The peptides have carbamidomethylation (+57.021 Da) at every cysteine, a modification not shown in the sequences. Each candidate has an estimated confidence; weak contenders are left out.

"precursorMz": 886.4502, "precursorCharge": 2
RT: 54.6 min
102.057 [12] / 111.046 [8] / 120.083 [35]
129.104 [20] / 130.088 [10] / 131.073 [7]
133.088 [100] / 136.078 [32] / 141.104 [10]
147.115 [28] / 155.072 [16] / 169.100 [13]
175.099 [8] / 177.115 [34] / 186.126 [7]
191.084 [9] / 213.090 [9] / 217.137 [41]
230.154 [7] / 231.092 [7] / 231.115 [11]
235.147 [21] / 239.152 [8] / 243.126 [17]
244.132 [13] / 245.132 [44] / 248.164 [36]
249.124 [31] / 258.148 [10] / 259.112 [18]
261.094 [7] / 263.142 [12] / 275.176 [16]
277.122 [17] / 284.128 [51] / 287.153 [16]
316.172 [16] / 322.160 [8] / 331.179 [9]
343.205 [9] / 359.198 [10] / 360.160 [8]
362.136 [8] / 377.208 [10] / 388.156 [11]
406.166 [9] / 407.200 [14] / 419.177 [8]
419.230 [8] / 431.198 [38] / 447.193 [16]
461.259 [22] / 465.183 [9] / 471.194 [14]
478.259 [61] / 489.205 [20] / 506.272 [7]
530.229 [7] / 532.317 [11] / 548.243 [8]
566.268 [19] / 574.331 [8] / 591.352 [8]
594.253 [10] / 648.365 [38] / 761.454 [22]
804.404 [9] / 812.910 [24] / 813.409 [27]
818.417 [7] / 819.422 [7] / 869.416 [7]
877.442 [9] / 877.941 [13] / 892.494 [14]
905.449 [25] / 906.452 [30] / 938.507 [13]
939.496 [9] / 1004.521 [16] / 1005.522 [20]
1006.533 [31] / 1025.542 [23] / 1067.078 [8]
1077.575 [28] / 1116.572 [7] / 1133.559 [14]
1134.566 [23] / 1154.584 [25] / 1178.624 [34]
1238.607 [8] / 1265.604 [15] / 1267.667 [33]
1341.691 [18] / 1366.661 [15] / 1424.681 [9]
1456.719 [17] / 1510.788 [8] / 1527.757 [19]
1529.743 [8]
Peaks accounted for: 147.12 y1; 248.16 y2; 377.21 y3; 478.26 y4; 648.37 y6; 761.45 y7; 892.49 y8; 1006.53 y9; 1077.58 y10; 1178.62 y11; 1341.69 y12; 1456.72 y13; 1527.76 y14; 812.91 y15++; 245.13 b2; 316.17 b3; 431.20 b4; 129.10 y1-H2O; 130.09 y1-NH3; 230.15 y2-H2O; 359.20 y3-H2O; 217.14 a2; 877.44 precursor-H2O++; 284.13 int(PAD); 447.19 int(PADY); 548.24 int(PADYT); 102.06 immonium E; 120.08 immonium F; 136.08 immonium Y; 813.41 y15++ iso1; 877.94 precursor-H2O++ iso1
First choice: FPADYTANMLGITETK
Confidence in the match: strong, 90%
Modifications: none
Elemental formula: C79H122N18O26S
Calculated mass: 1770.8498 Da
Precursor mass error: +20.3 ppm
Share of listed intensity explained: 44%
Bond coverage: 14 of 15
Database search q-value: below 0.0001
Protein match: Global transcriptional regulator CodY (codY, A0A2R8A0Y0)
Position in protein: 77-92
Neutral mass: 1770.886 Da
Likely interfering peptide: VYSGVLESGSYVLNASK/2 at m/z 886.97, with 263.14 b2; 407.20 b4; 419.23 y4; 532.32 y5; 938.51 y9; 1025.54 y10; 1154.58 y11; 1267.67 y12; 1510.79 y15

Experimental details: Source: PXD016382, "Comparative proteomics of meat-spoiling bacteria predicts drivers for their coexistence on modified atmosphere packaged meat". Sample details: material: bacterial cells; medium: meat simulation medium; time: exponential growth phase. Digestion: trypsin. Which instrument and fragmentation? Q Exactive HF-X and HCD.